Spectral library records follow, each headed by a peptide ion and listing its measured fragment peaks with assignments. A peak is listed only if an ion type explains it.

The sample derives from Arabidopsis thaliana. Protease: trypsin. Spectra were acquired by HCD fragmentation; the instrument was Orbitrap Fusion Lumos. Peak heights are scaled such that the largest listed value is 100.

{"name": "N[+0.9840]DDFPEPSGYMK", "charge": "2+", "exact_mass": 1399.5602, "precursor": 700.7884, "peak_list": [[129.102, 26, "y1-H2O"], [130.086, 4, "y1-NH3"], [136.076, 7, "imm Y"], [147.113, 10, "y1"], [199.108, 7, "int(PE-CO)"], [203.066, 6, "a2"], [227.103, 15, "int(PE)"], [231.061, 36, "b2"], [278.153, 5, "y2"], [328.078, 4, "b3-H2O"], [346.088, 100, "b3"], [405.177, 8, "int(PSGY)"], [454.714, 8, "y8^2"], [465.163, 18, "a4"], [493.157, 11, "b4"], [498.237, 6, "y4"], [536.218, 6, "int(PSGYM)"], [585.272, 4, "y5"], [631.272, 9, "int(PEPSGY)"], [664.313, 5, "y6-H2O"], [682.324, 73, "y6"], [793.357, 6, "y7-H2O"], [811.368, 10, "y7"], [890.410, 4, "y8-H2O"], [908.418, 95, "y8"], [1055.488, 7, "y9"]]}
ID confidence: confident, 98%

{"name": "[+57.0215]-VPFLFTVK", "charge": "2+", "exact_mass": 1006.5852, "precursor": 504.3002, "peak_list": [[120.081, 8, "imm F"], [129.102, 100, "a1"], [130.086, 3, "y1-NH3"], [147.113, 9, "y1"], [173.128, 4, "int(TV-CO)"], [201.124, 3, "int(TV)"], [217.134, 5, "int(PF-CO)"], [226.155, 4, "a2"], [245.129, 8, "int(PF)"], [246.182, 3, "y2"], [254.151, 2, "b2"], [261.160, 2, "int(FL)"], [347.230, 5, "y3"], [358.214, 7, "int(PFL)"], [426.256, 24, "y7^2"], [494.302, 11, "y4"], [514.303, 2, "b4"], [606.331, 4, "int(PFLFT)"], [607.386, 13, "y5"], [661.374, 2, "b5"], [705.398, 2, "int(PFLFTV)"], [754.453, 17, "y6"], [833.494, 2, "y7-H2O"], [851.505, 54, "y7"]]}
ID confidence: probable, 90%

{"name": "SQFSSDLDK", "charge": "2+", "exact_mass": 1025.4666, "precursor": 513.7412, "peak_list": [[101.071, 4, "imm Q"], [120.081, 10, "imm F"], [129.102, 24, "y1-H2O"], [130.086, 4, "y1-NH3"], [147.113, 9, "y1"], [188.103, 5, "a2"], [198.088, 4, "b2-H2O"], [199.071, 12, "b2-NH3"], [207.113, 4, "int(FS-CO)"], [216.098, 68, "b2"], [235.109, 5, "int(FS)"], [262.140, 11, "y2"], [290.099, 3, "int(SSD)"], [363.166, 4, "b3"], [375.224, 11, "y3"], [437.167, 4, "int(FSSD)"], [461.220, 7, "y8-H2O^2"], [490.251, 5, "y4"], [505.233, 4, "prec-NH3^2"], [577.284, 14, "y5"], [646.308, 3, "y6-H2O"], [664.315, 38, "y6"], [793.374, 5, "y7-H2O"], [811.383, 100, "y7"], [922.415, 13, "y8-NH3"]]}
ID confidence: confident, 99%